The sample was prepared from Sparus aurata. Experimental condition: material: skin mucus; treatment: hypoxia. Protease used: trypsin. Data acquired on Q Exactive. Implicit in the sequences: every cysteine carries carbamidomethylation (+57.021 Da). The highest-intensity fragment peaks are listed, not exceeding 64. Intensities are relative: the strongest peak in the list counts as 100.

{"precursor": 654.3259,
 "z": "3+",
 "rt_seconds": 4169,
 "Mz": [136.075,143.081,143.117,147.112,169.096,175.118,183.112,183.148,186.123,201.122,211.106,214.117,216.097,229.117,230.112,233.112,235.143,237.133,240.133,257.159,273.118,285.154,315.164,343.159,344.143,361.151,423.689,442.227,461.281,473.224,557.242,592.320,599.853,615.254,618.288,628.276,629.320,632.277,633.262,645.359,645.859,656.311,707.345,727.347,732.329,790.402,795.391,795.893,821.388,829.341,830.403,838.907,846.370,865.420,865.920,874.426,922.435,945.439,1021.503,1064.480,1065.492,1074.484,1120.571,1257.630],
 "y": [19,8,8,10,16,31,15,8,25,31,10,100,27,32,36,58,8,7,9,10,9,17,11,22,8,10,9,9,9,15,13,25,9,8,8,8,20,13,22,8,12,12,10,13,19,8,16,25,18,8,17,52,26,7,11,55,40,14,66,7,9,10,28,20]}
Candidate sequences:
- GGVASGFQHVVTNDMSAKR (0.99)
PTMs: none; Precursor mass error: -1.3 ppm; Bonds covered: 12 of 18; Measured neutral mass: 1959.956 Da; Order taken from the database: G1-V3, G6-Q8, S16-K18
Identified fragments:
m/z 175.118: y1
m/z 183.112: int. VT-H2O
m/z 186.123: a3
m/z 201.122: int. VT
m/z 214.117: b3
m/z 216.097: int. TN
m/z 237.133: int. HV
m/z 257.159: a4
m/z 285.154: b4
m/z 315.164: int. VTN
m/z 461.281: y4
m/z 592.320: y5
m/z 629.320: y11(2+)
m/z 707.345: y6
m/z 795.391: y14(2+)
m/z 795.893: y14(2+) M+1
m/z 821.388: y7
m/z 838.907: y15(2+)
m/z 865.420: y16-H2O(2+)
m/z 865.920: y16-NH3(2+)
m/z 874.426: y16(2+)
m/z 922.435: y8
m/z 1021.503: y9
m/z 1120.571: y10
m/z 1257.630: y11